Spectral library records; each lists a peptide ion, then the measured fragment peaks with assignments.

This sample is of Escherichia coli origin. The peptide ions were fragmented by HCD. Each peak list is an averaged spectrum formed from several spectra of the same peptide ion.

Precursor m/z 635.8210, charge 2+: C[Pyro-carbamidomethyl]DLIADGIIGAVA
143.118 12
183.113 6
189.123 54 y2
199.180 7
228.134 16 int(GAV)
242.150 17 y3-H2O
244.092 9 int(ADG)
286.140 19 int(DGI)
299.172 10 y4-H2O
311.172 15
313.223 16
326.117 6
329.182 21
339.166 6
343.161 5
344.127 22 a3
372.122 65 b3
398.241 7
411.222 6
412.258 12
414.198 17
430.265 8 y5
439.200 8
442.265 6
457.210 58 a4
482.262 6
485.205 100 b4
499.284 9
509.270 9
556.242 43 b5
570.325 13
580.310 7
584.305 7
598.319 22
640.369 5
669.390 8
671.272 12 b6
697.387 9 y8-H2O
728.291 44 b7
841.374 17 b8
Match probability: 99%

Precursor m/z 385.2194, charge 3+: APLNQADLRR
84.045 10 Imm-Q-NH3
84.081 45
86.097 66 Imm-L/I
101.071 7 Imm-Q
104.053 15
110.072 20
112.087 10 Imm-R-NH3
120.081 58
129.102 34
130.086 15
136.076 12
141.102 29 a2
147.113 20
169.097 15 b2
175.119 53 y1
183.149 32 int(PL-CO)
211.144 10 int(PL)
217.097 8
222.656 100 y3²⁺
226.154 6
235.107 8
243.109 7 int(NQ)
244.165 37
253.166 8
288.203 6
357.267 12
361.540 16 y9³⁺
375.696 7
379.717 7 y6²⁺
428.225 8 y7-NH3²⁺
436.738 54 y7²⁺
444.305 9 y3
493.280 73 y8²⁺
508.276 8
510.788 8
511.338 15
541.807 20 y9²⁺
623.300 13
624.417 9
639.309 7 int(PLNQAD)
Match probability: 99%